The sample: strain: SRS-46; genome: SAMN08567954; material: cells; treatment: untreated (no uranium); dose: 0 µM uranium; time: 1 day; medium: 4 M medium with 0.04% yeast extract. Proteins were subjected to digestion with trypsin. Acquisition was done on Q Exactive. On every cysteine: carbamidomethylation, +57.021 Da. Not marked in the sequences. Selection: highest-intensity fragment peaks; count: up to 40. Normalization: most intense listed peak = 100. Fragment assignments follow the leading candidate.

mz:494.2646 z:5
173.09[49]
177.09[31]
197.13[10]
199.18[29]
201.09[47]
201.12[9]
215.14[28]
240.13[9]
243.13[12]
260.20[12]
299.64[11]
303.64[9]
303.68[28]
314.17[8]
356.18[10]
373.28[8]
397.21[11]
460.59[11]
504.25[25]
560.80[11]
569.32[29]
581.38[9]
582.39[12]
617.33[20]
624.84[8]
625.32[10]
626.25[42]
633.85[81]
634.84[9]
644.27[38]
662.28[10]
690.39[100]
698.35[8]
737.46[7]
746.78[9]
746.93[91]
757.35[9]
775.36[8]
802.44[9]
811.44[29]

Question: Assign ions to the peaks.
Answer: 260.20 (y2 +LK); 373.28 (y3 +L); 581.38 (y5 +AH); 737.46 (y7 +GV); 569.32 (y10(2+) +ERD); 633.85 (y11(2+) +E); 690.39 (y12(2+) +L); 460.59 (y12(3+)); 746.93 (y13(2+) +L); 811.44 (y14(2+) +E); 662.28 (b6); 775.36 (b7 +L); 624.84 (y11-18(2+)); 625.32 (y11-17(2+)); 802.44 (y14-18(2+)); 240.13 (b2-18); 644.27 (b6-18); 757.35 (b7-18); 173.09 (internal AE-28); 197.13 (internal TL-18); 201.09 (internal AE); 215.14 (internal TL); 243.13 (internal EL); 314.17 (internal LAE)

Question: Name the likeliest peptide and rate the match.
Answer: EKMDGTLAELLEERDGVAHLLK (99%)

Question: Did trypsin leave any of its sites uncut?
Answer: 2 altogether: after K2 and R14.

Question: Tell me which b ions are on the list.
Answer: b6 and b7.

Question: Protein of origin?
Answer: Malate dehydrogenase (mdh, A0A2S8IG79, Burkholderia cepacia), residues 306 to 327; it is shared, with other genes numbering 1.

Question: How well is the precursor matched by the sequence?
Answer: Error in ppm: +3.2 (calculated m/z 494.2630).